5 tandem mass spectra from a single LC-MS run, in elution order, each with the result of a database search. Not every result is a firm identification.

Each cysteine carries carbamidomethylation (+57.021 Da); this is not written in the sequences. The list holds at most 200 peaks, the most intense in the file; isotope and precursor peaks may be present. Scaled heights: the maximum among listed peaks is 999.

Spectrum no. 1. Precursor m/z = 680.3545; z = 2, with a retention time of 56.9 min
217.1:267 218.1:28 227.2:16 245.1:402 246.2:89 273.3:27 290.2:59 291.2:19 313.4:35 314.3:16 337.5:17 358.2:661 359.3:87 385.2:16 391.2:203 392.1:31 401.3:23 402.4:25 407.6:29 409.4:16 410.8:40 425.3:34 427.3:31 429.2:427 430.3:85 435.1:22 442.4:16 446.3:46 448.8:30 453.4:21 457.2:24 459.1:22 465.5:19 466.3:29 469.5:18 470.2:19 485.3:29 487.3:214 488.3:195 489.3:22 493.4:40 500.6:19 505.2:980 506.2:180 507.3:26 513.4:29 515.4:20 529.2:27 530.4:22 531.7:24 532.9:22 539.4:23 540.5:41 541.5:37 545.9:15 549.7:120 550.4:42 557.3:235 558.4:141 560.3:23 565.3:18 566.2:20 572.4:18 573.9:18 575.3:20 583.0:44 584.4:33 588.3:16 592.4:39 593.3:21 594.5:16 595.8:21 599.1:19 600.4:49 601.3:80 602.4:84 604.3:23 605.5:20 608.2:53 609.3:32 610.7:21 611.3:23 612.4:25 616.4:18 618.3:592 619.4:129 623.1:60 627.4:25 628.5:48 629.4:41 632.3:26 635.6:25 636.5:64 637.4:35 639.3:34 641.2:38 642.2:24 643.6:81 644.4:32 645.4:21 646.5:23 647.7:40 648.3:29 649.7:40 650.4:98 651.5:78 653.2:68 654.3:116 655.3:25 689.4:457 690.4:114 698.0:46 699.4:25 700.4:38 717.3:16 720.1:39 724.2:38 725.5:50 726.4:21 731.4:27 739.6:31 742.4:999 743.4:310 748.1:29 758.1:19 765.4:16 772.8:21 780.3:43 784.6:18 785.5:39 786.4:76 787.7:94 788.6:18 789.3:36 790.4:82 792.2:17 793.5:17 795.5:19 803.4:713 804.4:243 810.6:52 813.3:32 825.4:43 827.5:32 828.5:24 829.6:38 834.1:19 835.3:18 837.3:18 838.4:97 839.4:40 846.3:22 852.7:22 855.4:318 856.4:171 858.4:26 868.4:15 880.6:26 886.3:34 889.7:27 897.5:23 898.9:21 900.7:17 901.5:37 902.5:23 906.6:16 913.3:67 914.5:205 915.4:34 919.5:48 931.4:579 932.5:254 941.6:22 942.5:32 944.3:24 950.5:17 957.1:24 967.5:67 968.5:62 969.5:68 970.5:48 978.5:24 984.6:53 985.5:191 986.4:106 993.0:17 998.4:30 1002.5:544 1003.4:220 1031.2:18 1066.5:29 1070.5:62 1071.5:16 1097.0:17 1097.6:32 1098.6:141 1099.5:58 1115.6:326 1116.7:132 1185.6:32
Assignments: 217.1 = a(2)+, 245.1 = b(2)+, 290.2 = y(2)+, 358.2 = b(3)+, 359.3 = b(3)+ iso1, 391.2 = y(3)+, 392.1 = y(3)+ iso1, 429.2 = b(4)+, 430.3 = b(4)+ iso1, 487.3 = y(4)-H2O+, 505.2 = y(4)+, 506.2 = y(4)+ iso1, 557.3 = b(5)+, 601.3 = y(5)-NH3+, 618.3 = y(5)+, 619.4 = y(5)+ iso1, 654.3 = b(6)-NH3+, 655.3 = b(6)-NH3+ iso1, 689.4 = y(6)+, 690.4 = y(6)+ iso1, 742.4 = b(7)+, 743.4 = b(7)+ iso1, 803.4 = y(7)+, 804.4 = y(7)+ iso1, 838.4 = b(8)-NH3+, 839.4 = b(8)-NH3+ iso1, 855.4 = b(8)+, 856.4 = b(8)+ iso1, 914.5 = y(8)-NH3+, 915.4 = y(8)-NH3+ iso1, 931.4 = y(8)+, 932.5 = y(8)+ iso1, 969.5 = b(9)+, 970.5 = b(9)+ iso1, 985.5 = y(9)-NH3+, 986.4 = y(9)-NH3+ iso1, 1002.5 = y(9)+, 1003.4 = y(9)+ iso1, 1070.5 = b(10)+, 1071.5 = b(10)+ iso1, 1097.6 = y(10)-H2O+, 1098.6 = y(10)-NH3+, 1099.5 = y(10)-NH3+ iso1, 1115.6 = y(10)+, 1116.7 = y(10)+ iso1, 1185.6 = b(11)+
First choice: [+26.0157]-AFLAQNAINTDR [very likely]

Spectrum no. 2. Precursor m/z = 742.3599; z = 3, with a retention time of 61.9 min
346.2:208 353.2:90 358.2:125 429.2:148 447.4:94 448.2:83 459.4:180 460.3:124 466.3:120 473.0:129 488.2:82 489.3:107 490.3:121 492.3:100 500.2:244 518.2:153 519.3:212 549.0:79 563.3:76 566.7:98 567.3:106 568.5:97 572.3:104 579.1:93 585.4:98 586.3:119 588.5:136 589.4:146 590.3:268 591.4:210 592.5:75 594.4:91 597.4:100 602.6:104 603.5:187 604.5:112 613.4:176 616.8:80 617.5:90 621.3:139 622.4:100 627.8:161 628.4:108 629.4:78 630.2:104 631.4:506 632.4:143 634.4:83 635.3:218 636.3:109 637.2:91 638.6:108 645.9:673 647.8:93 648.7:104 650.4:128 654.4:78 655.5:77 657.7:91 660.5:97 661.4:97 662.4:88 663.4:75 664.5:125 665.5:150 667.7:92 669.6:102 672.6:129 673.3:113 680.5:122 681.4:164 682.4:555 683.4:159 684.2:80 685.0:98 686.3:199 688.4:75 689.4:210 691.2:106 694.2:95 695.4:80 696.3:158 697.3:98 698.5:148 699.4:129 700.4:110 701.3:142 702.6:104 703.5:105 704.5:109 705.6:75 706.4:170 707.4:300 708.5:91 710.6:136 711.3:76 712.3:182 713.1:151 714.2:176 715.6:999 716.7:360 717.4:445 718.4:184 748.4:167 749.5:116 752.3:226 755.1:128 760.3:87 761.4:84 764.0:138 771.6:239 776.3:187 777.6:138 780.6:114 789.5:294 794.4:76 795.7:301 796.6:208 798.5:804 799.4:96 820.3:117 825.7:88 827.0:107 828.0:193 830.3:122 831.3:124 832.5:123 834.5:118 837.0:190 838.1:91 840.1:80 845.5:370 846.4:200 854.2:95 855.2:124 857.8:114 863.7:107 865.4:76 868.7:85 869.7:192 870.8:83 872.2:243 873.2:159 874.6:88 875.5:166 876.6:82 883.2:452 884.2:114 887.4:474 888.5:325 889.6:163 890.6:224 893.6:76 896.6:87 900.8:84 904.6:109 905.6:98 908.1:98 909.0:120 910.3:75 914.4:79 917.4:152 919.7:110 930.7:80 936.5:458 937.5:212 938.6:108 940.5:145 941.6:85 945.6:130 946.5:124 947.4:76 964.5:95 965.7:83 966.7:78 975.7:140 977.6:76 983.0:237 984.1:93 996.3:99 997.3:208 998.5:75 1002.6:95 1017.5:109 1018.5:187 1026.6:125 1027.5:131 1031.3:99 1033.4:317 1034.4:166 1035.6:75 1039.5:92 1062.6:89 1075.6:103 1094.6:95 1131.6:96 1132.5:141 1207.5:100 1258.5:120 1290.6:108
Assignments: 346.2 = y(3)+, 459.4 = y(4)+, 488.2 = b(5)+, 588.5 = y(5)+, 631.4 = y(12)++, 635.3 = b(6)+, 636.3 = b(6)+ iso1, 710.6 = y(14)++, 717.4 = y(6)+, 718.4 = y(6)+ iso1, 748.4 = b(7)+, 795.7 = y(16)++, 883.2 = b(18)++, 887.4 = y(8)+, 888.5 = y(8)+ iso1, 1018.5 = y(9)+, 1026.6 = y(20)++, 1075.6 = y(10)+, 1132.5 = y(11)+
First choice: TASPMFIGSAEGGMGIEELAQK at M+1 [very likely]

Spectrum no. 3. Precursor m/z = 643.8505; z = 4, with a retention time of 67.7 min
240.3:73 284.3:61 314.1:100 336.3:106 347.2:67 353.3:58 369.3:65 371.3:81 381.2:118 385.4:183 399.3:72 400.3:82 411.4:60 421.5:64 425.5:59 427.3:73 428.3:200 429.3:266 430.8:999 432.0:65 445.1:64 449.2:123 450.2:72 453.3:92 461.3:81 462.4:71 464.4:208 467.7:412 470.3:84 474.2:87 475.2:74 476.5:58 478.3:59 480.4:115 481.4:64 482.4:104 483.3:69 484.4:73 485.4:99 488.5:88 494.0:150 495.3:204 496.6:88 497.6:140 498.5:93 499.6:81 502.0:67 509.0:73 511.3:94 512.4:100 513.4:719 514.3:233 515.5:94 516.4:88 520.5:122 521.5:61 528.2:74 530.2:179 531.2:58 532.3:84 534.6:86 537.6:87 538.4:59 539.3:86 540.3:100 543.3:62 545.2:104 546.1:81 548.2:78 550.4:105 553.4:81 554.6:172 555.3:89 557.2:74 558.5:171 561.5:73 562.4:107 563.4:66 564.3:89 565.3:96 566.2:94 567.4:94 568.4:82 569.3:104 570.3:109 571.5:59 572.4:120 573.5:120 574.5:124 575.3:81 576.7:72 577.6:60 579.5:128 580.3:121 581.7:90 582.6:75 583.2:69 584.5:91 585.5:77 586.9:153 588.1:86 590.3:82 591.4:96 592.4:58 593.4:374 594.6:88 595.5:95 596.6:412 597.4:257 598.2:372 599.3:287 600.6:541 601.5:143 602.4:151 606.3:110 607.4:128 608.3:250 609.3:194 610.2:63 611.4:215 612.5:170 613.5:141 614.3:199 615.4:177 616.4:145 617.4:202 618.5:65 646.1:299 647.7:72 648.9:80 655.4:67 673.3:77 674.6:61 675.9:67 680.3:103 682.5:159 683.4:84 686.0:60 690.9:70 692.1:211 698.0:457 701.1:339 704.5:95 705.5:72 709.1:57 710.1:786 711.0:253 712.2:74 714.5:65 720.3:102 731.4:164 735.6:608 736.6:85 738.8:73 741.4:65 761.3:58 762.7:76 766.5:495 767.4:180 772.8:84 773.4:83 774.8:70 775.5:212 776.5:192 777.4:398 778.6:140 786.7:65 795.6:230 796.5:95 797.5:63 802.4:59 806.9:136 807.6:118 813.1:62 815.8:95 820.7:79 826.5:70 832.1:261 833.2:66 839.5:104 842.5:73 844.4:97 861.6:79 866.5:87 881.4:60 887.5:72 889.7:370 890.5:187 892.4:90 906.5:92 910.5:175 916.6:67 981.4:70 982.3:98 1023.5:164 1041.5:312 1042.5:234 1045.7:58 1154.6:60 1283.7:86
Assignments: 369.3 = b(4)+, 385.4 = y(3)+, 430.8 = y(11)+++, 482.4 = b(5)+, 513.4 = y(4)+, 514.3 = y(4)+ iso1, 593.4 = y(15)+++ or b(6)-H2O+, 611.4 = b(6)+ or y(5)-NH3+, 682.5 = b(7)+, 683.4 = b(7)+ iso1, 698.0 = y(18)+++, 710.1 = y(12)++, 735.6 = y(19)+++, 766.5 = y(13)++, 777.4 = b(8)-H2O+, 778.6 = b(8)-H2O+ iso1, 832.1 = y(14)++, 889.7 = y(15)++, 910.5 = b(9)+, 1041.5 = b(10)+, 1042.5 = b(10)+ iso1, 1154.6 = b(11)+, 1283.7 = b(12)+
First choice: GPTLLEALDMLEPPVRPS[+27.9949]DKPLR [likely]

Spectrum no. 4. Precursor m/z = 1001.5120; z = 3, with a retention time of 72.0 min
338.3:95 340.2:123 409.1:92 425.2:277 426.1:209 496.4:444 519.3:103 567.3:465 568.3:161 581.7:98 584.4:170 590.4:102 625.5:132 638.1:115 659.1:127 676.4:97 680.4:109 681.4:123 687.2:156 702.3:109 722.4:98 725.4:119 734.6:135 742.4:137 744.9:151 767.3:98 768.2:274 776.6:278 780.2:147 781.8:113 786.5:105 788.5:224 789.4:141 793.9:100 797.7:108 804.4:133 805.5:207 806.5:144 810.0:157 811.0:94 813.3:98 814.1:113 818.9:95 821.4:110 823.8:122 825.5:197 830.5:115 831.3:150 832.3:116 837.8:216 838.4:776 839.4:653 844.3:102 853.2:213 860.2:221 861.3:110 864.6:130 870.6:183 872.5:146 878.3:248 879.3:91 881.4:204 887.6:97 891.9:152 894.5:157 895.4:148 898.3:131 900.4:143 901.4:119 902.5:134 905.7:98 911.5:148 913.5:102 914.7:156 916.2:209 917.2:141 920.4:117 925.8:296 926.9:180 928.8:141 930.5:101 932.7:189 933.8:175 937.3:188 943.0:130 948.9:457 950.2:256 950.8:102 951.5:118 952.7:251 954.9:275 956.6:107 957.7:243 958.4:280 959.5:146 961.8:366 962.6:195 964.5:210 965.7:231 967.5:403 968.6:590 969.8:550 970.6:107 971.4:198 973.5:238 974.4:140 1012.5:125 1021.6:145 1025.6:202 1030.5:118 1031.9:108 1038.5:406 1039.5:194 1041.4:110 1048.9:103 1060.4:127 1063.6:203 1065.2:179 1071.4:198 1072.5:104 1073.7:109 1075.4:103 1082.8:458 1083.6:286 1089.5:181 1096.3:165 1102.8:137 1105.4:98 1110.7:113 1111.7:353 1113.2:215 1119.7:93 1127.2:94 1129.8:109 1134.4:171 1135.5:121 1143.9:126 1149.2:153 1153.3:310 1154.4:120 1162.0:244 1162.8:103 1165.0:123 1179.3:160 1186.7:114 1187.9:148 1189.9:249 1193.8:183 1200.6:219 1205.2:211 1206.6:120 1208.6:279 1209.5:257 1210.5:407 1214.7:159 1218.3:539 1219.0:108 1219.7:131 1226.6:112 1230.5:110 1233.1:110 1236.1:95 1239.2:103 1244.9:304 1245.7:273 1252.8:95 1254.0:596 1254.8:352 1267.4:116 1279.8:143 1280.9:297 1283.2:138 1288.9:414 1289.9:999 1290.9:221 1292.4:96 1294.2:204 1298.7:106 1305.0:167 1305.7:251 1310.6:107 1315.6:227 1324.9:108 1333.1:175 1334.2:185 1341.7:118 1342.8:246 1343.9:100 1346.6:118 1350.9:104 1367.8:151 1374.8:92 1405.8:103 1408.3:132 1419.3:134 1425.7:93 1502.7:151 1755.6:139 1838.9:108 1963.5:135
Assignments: 338.3 = y(2)+, 425.2 = y(3)+, 496.4 = y(4)+, 567.3 = y(5)+, 568.3 = y(5)+ iso1, 680.4 = y(6)+, 821.4 = y(8)-NH3+, 838.4 = y(8)+, 967.5 = y(9)+, 1038.5 = y(10)+, 1039.5 = y(10)+ iso1, 1063.6 = b(9)+, 1082.8 = b(21)++ or y(22)++, 1208.6 = y(12)+, 1209.5 = y(12)+ iso1, 1218.3 = b(24)++, 1254.0 = b(25)++, 1288.9 = b(26)++
First choice: LEQLHDTLIAAAETSAEGLAEGTLAASYR at M+1 [near certain]

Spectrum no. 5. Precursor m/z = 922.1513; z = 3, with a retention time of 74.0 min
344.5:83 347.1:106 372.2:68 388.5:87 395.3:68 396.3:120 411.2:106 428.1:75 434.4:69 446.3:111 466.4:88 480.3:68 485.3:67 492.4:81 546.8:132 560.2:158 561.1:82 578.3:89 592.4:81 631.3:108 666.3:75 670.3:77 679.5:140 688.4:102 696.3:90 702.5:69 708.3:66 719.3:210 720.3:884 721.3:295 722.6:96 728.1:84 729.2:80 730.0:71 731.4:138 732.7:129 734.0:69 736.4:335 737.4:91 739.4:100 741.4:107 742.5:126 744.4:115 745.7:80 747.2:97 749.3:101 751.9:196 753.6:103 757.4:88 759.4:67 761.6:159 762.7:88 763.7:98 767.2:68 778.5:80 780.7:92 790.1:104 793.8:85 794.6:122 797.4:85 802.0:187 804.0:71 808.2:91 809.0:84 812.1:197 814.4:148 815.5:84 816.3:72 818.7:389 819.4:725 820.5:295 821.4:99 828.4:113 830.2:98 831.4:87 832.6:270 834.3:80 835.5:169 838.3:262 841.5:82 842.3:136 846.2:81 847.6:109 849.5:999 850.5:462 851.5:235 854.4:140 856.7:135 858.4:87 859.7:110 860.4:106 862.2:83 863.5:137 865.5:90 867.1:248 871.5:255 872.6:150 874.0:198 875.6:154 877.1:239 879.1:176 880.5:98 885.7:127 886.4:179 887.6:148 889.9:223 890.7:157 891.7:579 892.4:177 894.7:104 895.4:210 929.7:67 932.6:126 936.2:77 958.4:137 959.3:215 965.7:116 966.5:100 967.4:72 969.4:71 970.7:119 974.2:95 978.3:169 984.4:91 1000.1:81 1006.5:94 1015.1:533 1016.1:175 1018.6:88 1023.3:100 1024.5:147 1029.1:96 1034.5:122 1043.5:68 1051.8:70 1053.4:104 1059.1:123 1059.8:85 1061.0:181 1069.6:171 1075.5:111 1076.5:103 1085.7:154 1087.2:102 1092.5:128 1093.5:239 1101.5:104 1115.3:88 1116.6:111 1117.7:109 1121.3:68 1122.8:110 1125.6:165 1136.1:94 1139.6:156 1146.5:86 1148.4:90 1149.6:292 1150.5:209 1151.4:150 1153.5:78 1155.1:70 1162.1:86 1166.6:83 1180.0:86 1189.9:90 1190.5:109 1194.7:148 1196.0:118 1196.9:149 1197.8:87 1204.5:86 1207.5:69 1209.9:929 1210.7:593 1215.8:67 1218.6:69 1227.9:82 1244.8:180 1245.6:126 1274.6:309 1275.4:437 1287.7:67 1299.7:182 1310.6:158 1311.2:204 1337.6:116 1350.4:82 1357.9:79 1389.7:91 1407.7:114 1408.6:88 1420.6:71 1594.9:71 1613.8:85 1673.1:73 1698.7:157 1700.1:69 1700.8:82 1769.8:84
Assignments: 347.1 = y(3)+, 446.3 = y(4)+, 466.4 = b(5)+, 679.5 = b(14)++, 720.3 = y(6)+, 721.3 = y(6)+ iso1, 736.4 = b(8)+, 737.4 = b(8)+ iso1, 819.4 = y(7)+, 820.5 = y(7)+ iso1, 849.5 = b(9)+, 850.5 = b(9)+ iso1, 932.6 = y(8)+, 958.4 = y(17)++, 1015.1 = y(18)++, 1075.5 = y(9)-NH3+, 1092.5 = y(9)+, 1116.6 = b(12)+, 1149.6 = y(10)+, 1150.5 = y(10)+ iso1, 1209.9 = b(23)++, 1244.8 = b(13)+, 1245.6 = b(13)+ iso1, 1274.6 = b(24)++, 1357.9 = b(14)+, 1407.7 = y(12)+, 1408.6 = y(12)+ iso1, 1673.1 = b(17)+
First choice: APLAIGNVLPLGQIT[+27.9949]EGCIVCNVEAK [very likely]

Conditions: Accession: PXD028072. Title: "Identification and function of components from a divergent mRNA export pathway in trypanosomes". organism=Trypanosoma cruzi Dm28c. The sample: strain: Dm28c; treatment: pull-down bait TcSub2. The proteins underwent trypsin digestion. For these measurements the instrument was LTQ Orbitrap XL ETD. The fragment scans are low resolution (about ±0.5 m/z).